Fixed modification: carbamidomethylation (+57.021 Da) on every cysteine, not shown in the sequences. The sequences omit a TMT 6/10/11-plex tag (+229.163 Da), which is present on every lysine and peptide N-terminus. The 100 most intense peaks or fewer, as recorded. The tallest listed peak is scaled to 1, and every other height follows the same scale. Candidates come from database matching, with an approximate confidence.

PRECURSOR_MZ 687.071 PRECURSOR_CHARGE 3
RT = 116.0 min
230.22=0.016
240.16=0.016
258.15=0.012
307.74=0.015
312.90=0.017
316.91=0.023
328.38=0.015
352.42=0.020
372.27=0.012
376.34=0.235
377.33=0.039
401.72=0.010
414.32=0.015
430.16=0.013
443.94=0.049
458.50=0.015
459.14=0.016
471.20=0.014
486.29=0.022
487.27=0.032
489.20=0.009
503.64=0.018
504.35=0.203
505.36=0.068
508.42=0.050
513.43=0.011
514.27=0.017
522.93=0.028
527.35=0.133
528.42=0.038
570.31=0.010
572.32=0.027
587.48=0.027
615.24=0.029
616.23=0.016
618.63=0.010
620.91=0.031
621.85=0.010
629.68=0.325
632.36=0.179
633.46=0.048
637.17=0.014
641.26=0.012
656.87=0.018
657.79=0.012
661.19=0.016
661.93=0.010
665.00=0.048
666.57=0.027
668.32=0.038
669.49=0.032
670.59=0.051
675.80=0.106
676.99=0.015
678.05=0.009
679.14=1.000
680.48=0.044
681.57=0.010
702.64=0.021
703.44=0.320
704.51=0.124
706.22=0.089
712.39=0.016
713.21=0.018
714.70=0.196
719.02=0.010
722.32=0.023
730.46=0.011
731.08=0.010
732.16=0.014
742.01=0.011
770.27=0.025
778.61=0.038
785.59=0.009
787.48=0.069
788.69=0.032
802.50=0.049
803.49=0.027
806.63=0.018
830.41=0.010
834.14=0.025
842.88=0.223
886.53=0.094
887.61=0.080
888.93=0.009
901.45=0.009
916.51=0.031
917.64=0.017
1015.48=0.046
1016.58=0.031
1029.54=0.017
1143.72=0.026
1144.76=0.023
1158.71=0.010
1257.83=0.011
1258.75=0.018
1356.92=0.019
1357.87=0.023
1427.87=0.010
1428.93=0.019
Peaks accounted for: 376.34 = y1 +K | 504.35 = y2 +Q | 632.36 = y3 +Q | 316.91 = y3 2+ | 703.44 = y4 +A | 352.42 = y4 2+ | 802.50 = y5 +V | 916.51 = y6 +N | 522.93 = y7 2+ +Q | 587.48 = y8 2+ +E | 527.35 = b3 +ALL | 787.48 = b5 +PY | 886.53 = b6 +V | 1015.48 = b7 +E | 508.42 = b7 2+ | 1143.72 = b8 +Q | 572.32 = b8 2+ | 629.68 = b9 2+ +N | 679.14 = b10 2+ +V | 714.70 = b11 2+ +A | 778.61 = b12 2+ +Q | 842.88 = b13 2+ +Q | 486.29 = y2-H2O | 487.27 = y2-NH3 | 377.33 = y1 isotope | 505.36 = y2 isotope | 528.42 = b3 isotope | 633.46 = y3 isotope | 704.51 = y4 isotope | 803.49 = y5 isotope | 917.64 = y6 isotope | 1016.58 = b7 isotope | 1144.76 = b8 isotope
Call: ALLPYVEQNVAQQK
Est. probability: 0.99
Modifications: only the fixed ones
Chemical formula: C88[13C]8H157N21[15N]2O26
Intensity explained: 73%
Cleavages seen: 10 of 13
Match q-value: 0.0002
Protein's organism: Paratrimastix pyriformis
Measured neutral mass: 2058.191 Da

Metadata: The specimen is from Paratrimastix pyriformis. Sample conditions: material: cells; tmt channels: differential centrifugation subcellular fractions (LOPIT). The proteins underwent trypsin digestion. Acquisition details: instrument Orbitrap Fusion, fragmentation CID. MS2 resolution: low (0.5 m/z tolerance).